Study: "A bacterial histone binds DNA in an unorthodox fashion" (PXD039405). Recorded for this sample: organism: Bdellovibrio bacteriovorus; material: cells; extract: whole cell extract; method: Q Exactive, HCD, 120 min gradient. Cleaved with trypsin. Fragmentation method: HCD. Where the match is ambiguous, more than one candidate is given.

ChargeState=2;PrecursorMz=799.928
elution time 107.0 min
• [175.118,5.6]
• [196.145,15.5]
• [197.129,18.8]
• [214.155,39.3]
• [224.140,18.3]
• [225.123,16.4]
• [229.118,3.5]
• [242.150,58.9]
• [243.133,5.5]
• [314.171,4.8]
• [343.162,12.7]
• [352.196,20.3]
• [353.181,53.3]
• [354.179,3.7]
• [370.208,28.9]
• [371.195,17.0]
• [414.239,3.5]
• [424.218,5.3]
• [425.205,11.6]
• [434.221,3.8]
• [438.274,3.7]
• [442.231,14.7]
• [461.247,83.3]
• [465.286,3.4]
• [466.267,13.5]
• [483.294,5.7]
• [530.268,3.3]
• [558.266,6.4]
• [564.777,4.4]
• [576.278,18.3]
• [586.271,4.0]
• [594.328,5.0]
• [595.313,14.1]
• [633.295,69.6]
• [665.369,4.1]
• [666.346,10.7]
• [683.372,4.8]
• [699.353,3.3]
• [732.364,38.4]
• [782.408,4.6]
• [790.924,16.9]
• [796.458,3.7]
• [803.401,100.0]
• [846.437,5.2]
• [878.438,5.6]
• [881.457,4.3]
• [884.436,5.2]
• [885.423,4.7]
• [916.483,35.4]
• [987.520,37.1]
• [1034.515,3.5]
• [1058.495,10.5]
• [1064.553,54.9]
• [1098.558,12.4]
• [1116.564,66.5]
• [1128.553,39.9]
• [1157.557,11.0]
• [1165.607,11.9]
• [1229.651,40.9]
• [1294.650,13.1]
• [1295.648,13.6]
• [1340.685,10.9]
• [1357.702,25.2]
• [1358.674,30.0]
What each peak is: y1+ = 175.118, a2+ = 214.155, b2-H2O+ = 224.140, b2-NH3+ = 225.123, b2+ = 242.150, int. IE = 243.133, int. IEA = 314.171, int. AVGN(+0.98) = 343.162, b3-H2O+ = 352.196, b3-NH3+ = 353.181, b3+ = 370.208, int. QIE = 371.195, int. QIEA = 442.231, y5+ = 461.247, b4-H2O+ = 465.286, b4-NH3+ = 466.267, b4+ = 483.294, y6-H2O+ = 558.266, y6+ = 576.278, b5-H2O+ = 594.328, b5-NH3+ = 595.313, y7+ = 633.295, b6-NH3+ = 666.346, b6+ = 683.372, y8+ = 732.364, parent-H2O++ = 790.924, b7+ = 796.458, y9+ = 803.401, y10+ = 916.483, y11+ = 987.520, y12-H2O+ = 1098.558, y12+ = 1116.564, y13+ = 1229.651, y14-NH3+ = 1340.685, y14+ = 1357.702
Leading candidate: QIQIEAIAVGN(+0.98)GTAGR - firm
Mods: deamidation on N11 | Elemental formula: C67H115N21O24 | Theoretical neutral mass: 1597.8424 Da | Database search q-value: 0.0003